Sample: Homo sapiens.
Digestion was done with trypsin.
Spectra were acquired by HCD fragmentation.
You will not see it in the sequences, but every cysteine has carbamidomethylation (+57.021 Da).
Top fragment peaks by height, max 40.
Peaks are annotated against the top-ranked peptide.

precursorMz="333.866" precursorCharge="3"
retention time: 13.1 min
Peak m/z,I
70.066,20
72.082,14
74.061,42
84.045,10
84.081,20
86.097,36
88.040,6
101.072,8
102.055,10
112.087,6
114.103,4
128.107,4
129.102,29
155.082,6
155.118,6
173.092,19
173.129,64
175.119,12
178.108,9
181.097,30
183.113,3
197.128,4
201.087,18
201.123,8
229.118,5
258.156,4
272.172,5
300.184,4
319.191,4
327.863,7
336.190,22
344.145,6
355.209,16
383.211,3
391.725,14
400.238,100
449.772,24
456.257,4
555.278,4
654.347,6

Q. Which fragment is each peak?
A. y1 (175.119); y2 (272.172); y5(2+) (336.190); y6(2+) (400.238); y7(2+) (449.772); y7(3+) (300.184); b2 (201.123); y5-NH3 (654.347); y6-NH3(2+) (391.725); b2-H2O (183.113); a1 (74.061); a2 (173.129); p-H2O(3+) (327.863); P immonium (70.066); V immonium (72.082); K-NH3 immonium (84.081); R-NH3 immonium (112.087)

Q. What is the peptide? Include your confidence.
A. TVKGWRPR 99%